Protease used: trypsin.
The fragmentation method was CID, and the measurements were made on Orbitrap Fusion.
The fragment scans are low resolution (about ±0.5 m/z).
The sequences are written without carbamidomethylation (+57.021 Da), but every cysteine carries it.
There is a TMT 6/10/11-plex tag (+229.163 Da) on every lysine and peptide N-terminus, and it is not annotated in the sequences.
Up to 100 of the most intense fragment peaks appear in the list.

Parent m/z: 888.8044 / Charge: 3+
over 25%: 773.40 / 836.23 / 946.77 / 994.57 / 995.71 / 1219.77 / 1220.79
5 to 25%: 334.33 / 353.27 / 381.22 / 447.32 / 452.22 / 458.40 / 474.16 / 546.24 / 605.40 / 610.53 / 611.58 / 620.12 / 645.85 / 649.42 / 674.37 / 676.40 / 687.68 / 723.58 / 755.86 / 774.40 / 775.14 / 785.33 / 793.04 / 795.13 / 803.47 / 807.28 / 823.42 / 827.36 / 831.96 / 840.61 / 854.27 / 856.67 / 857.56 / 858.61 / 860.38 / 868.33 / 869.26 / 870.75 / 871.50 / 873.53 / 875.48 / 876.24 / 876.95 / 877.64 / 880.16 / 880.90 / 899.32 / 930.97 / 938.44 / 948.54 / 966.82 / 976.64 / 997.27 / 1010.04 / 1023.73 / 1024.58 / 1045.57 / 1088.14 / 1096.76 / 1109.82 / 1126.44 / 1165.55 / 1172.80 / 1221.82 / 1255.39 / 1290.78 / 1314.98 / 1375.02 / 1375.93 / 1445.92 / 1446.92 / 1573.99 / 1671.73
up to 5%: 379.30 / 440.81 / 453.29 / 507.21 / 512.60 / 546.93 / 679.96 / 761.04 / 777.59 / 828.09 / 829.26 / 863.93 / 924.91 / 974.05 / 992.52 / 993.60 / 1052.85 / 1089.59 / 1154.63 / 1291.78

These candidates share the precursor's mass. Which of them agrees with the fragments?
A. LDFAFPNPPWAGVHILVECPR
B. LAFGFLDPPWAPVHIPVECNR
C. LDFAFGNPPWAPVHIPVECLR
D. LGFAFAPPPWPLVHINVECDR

C fits best. Looking at matched b and y ions, we get 10 for A, 14 for B, 18 for C and 7 for D.

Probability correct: 99%
Peak assignments: y6 (773.40) | y8 +HI (1023.73) | y10 +PV (1219.77) | y10^2 (610.53) | y11 +A (1290.78) | y11^2 (645.85) | y13 +PW (1573.99) | y14^2 +P (836.23) | y20^3 (775.14) | b2 +LD (458.40) | b3 +F (605.40) | b5 +AF (823.42) | b7 +GN (994.57) | b11 (1445.92) | b11^2 (723.58) | b15^2 (946.77) | b7-H2O (976.64) | y5 or b4 (676.40) | y6+i (774.40) | b7+i (995.71) | y8+i (1024.58) | y11+i (1291.78) | b11+i (1446.92)